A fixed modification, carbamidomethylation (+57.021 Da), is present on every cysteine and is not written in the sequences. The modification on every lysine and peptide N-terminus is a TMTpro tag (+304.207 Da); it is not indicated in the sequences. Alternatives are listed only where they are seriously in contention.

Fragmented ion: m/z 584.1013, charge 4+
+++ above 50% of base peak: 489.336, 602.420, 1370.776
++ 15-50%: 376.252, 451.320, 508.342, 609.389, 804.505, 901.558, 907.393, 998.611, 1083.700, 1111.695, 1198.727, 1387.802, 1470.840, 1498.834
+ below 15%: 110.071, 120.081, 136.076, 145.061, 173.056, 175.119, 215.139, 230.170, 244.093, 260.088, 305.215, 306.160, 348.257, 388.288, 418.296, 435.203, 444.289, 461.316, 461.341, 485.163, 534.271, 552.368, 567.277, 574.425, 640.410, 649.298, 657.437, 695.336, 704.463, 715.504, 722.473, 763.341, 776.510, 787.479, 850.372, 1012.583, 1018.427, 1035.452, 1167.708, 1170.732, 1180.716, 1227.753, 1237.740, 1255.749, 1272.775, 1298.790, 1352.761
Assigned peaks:
* 451.320 = y1 +K
* 508.342 = y2 +G
* 609.389 = y3 +T
* 722.473 = y4 +L
* 461.316 = b1 +R
* 657.437 = b3 +PV
* 804.505 = b4 +F
* 901.558 = b5 +P
* 998.611 = b6 +P
* 1111.695 = b7 +L
* 1198.727 = b8 +S
* 1255.749 = b9 +G
* 1370.776 = b10 +D
* 1498.834 = b11 +Q
* 704.463 = y4-H2O
* 640.410 = b3-NH3
* 787.479 = b4-NH3
* 1180.716 = b8-H2O
* 1237.740 = b9-H2O
* 1352.761 = b10-H2O
* 776.510 = a4
* 1083.700 = a7
* 1170.732 = a8
* 1227.753 = a9
* 1470.840 = a11
* 145.061 = int. SG
* 173.056 = int. GD
* 215.139 = int. LT
* 244.093 = int. DQ
* 260.088 = int. SGD
* 567.277 = int. PPLSGD
* 120.081 = F immonium
* 305.215 = intact tag
Top hit: RPVFPPLSGDQLLTGK - confident, 99%
Molecular formula: C95[13C]14H179N23[15N]4O28
Calculated monoisotopic mass: 2332.3764 Da
Precursor mass error: -0.1 ppm
Backbone bonds with an ion: 14 of 15
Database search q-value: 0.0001
Source protein: RNA-binding protein PNO1 (Pno1, Q9CPS7)
Measured neutral mass: 2332.376 Da

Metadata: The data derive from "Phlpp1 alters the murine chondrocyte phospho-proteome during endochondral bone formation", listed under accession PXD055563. The biological material was derived from Mus musculus. Conditions of this sample: material: chondrocytes; extract: total protein (unenriched); fraction: 07. The digest was prepared with trypsin. Mass spectrometer used: Orbitrap Fusion Lumos.